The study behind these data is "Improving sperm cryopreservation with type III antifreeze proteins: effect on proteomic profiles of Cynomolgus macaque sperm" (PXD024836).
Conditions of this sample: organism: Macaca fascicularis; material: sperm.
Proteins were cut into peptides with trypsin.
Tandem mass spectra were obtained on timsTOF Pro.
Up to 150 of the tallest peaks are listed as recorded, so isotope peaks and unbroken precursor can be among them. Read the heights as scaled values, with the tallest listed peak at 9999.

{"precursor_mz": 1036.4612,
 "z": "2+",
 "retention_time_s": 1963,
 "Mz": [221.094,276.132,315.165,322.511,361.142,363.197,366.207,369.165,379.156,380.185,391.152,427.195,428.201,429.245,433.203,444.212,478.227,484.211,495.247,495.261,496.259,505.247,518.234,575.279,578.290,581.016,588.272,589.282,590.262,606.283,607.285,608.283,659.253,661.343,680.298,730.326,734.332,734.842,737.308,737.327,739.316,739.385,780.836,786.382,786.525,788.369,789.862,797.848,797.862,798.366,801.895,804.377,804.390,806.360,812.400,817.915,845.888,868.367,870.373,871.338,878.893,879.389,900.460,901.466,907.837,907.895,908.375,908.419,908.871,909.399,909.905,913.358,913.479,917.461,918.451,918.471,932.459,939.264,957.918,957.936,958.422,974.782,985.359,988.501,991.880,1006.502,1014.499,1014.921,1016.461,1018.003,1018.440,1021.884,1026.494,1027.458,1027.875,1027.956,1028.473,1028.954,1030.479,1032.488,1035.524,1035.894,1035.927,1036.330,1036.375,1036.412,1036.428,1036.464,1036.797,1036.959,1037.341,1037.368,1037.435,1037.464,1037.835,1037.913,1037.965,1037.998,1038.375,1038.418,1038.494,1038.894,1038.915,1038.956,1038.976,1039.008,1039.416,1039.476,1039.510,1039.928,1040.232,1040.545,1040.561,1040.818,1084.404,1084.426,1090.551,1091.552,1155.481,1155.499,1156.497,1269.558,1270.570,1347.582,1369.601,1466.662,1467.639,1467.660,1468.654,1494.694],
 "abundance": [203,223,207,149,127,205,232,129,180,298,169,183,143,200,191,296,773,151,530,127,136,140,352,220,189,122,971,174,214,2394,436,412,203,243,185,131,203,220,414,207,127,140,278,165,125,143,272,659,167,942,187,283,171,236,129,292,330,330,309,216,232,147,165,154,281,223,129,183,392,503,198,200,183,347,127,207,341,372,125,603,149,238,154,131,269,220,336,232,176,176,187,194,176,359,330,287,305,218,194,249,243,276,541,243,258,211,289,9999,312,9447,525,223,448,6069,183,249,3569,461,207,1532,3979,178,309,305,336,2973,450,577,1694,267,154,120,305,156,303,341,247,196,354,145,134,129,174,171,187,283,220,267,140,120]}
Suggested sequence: SAVGYQPTLATDMGTM(ox)QER
Certainty: firm
Chemical formula: C85H138N24O32S2
Precursor error: -13.1 ppm
Explained intensity: 38%
Bond coverage: 11 of 18
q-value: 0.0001
Order not fixed by the main ion series: S1-V3, T11-D12, T15-R19
Peak annotations:
- y5, 680.298
- y6, 737.327
- y7, 868.367
- y9, 1084.426
- y10, 1155.481
- y12, 1369.601
- y13, 1466.662
- y14++, 797.862
- y16++, 907.895
- b4, 315.165
- b5, 478.227
- b6, 606.283
- b8, 804.390
- b9, 917.461
- b10, 988.501
- y15-H2O++, 870.373
- b6-H2O, 588.272
- b8-H2O, 786.382
- b9-NH3, 900.460
- a6, 578.290
- precursor-H2O++, 1027.458
- precursor++, 1036.464
- b6 isotope, 607.285
- b9-NH3 isotope, 901.466
- b9 isotope, 918.471
- precursor-H2O++ isotope, 1027.956
- precursor++ isotope, 1036.959
- y13 isotope, 1467.660
- y13 2nd isotope, 1468.654